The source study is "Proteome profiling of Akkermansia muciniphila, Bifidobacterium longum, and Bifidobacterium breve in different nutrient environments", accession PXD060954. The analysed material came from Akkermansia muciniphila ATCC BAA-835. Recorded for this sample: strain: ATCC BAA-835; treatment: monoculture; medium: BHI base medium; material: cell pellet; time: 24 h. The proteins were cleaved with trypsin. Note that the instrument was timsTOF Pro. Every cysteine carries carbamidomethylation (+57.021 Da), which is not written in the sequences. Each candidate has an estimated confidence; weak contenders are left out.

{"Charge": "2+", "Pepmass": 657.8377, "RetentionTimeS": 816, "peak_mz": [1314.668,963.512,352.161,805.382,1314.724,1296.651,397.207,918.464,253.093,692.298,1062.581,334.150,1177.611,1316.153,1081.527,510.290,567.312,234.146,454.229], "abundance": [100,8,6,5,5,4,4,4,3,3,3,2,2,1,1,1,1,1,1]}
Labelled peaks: [(234.146, "y2"), (397.207, "y3"), (510.290, "y4"), (963.512, "y8"), (1062.581, "y9"), (1177.611, "y10"), (253.093, "b2"), (352.161, "b3"), (692.298, "b6"), (805.382, "b7"), (918.464, "b8"), (1081.527, "b9"), (334.150, "b3-H2O"), (1314.668, "p"), (454.229, "PENL internal"), (567.312, "PENLL internal")]
ID: HDVPENLLYSK
Confidence: 0.99
Modified residues: none; Monoisotopic mass: 1313.6616 Da; Error: -0.5 ppm; Share of listed intensity explained: 93%; Cleavages seen: 7 of 10; Protein: Glycine cleavage system H protein (gcvH, B2UNH3); Residues the ladder does not order: P4-N6, S10-K11